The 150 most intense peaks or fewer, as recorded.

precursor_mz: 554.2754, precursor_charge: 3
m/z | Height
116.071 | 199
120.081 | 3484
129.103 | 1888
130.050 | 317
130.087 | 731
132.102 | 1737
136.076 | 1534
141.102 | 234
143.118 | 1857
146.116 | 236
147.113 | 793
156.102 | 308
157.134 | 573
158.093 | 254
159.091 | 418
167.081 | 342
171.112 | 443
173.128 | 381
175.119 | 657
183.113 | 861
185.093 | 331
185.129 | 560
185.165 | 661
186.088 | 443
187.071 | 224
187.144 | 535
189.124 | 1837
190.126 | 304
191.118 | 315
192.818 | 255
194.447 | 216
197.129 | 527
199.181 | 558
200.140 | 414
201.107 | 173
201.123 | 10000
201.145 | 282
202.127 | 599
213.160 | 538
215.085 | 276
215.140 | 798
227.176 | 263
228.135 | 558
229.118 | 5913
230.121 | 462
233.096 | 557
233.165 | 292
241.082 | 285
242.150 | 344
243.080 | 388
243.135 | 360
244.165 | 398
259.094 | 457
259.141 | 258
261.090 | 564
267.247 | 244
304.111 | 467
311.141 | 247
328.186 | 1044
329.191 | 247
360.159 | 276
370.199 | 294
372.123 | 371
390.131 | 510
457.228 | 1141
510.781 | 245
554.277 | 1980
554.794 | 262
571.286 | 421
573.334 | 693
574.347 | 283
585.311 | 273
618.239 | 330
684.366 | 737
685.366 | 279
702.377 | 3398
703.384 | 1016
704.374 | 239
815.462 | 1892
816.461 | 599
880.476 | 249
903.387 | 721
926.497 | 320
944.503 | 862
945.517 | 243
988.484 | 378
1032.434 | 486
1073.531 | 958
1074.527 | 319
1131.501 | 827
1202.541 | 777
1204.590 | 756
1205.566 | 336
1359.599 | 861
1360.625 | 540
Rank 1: DIVEMEEIERDLGI, very high
Monoisotopic mass: 1659.8026 Da
Backbone bonds with an ion: 10 of 13
Order not fixed by the main ion series: D1-I2, M5-E6, R10-D11
Peaks accounted for:
- a2, 201.123
- b2, 229.118
- y6, 702.377
- precursor+++, 554.277
- y7, 815.462
- y2, 189.124
- y1, 132.102
- b4, 457.228
- b3, 328.186
- y6 M+1, 703.384
- y8, 944.503
- b11, 1359.599
- int. EI-CO, 215.140
- y10, 1204.590
- y6-H2O, 684.366
- y5, 573.334
- int. IV-CO, 185.165
- a2 M+1, 202.127
- y7 M+1, 816.461
- int. EM, 261.090
- int. EM-CO, 233.096
- int. IV, 213.160
- int. EME, 390.131
- b2 M+1, 230.121
- int. EE, 259.094
- y2-H2O, 171.112
- int. EM-H2O, 243.080
- int. EME-H2O, 372.123
- int. EI, 243.135
- y8-H2O, 926.497
- y2 M+1, 190.126
- int. EE-H2O, 241.082
- y6-H2O M+1, 685.366
- int. VEM, 360.159
- b3 M+1, 329.191

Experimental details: Sample organism: Maribacter sp. MAR_2009_72. Sample conditions: strain: MAR_2009_72 (DSM 29384); material: cells; medium: HaHa_100V with 0.3 g/L casamino acids; treatment: galactose; dose: 2 g/L; time: harvest at OD600 0.25. Peptides were produced with trypsin as the protease. Data were collected with HCD fragmentation on Q Exactive HF.